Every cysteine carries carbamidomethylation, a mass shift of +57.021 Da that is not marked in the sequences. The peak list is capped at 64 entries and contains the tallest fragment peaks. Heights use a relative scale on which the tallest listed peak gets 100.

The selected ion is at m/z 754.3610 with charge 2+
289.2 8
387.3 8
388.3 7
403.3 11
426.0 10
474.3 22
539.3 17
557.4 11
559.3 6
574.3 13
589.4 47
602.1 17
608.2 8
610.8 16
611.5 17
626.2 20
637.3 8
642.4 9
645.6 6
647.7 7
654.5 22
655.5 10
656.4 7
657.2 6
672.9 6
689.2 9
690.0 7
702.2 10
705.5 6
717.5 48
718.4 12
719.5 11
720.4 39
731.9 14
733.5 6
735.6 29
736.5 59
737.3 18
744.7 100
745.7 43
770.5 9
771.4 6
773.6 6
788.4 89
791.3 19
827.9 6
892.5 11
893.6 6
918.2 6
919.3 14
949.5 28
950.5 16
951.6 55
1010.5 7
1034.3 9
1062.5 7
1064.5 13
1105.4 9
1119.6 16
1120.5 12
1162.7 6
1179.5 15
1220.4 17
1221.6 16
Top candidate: SLQDLYAQDANNR
How sure: 0.99
Calculated mass: 1506.7063 Da
Intensity explained: 42%
Cleavages seen: 10 of 12
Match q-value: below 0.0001
Order not shown by the fragments: S1-L2, N12-R13
Interpreted peaks:
| m/z | ion |
|---|---|
| 289.2 | y2 +NR |
| 403.3 | y3 +N |
| 474.3 | y4 +A |
| 589.4 | y5 +D |
| 717.5 | y6 +Q |
| 788.4 | y7 +A |
| 951.6 | y8 +Y |
| 1064.5 | y9 +L |
| 1179.5 | y10 +D |
| 654.5 | y11++ +Q |
| 557.4 | b5 |
| 720.4 | b6 +Y |
| 791.3 | b7 +A |
| 919.3 | b8 +Q |
| 1105.4 | b10 +DA |
| 770.5 | y7-H2O |
| 1162.7 | y10-NH3 |
| 645.6 | y11-H2O++ |
| 539.3 | b5-H2O |
| 773.6 | b7-H2O |
| 718.4 | y6 isotope |

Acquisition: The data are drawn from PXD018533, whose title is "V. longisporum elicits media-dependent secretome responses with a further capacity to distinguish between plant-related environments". Sample: Verticillium longisporum. Recorded for this sample: strain: Vl43; material: culture supernatant (exoproteome); medium: simulated xylem medium; time: 4 days in test medium after 4 days pre-culture. Enzyme used for proteolysis: trypsin. Peptides were fragmented with CID and the spectra were recorded on LTQ Orbitrap Velos. Low-resolution MS/MS; allow 0.5 m/z on fragment masses.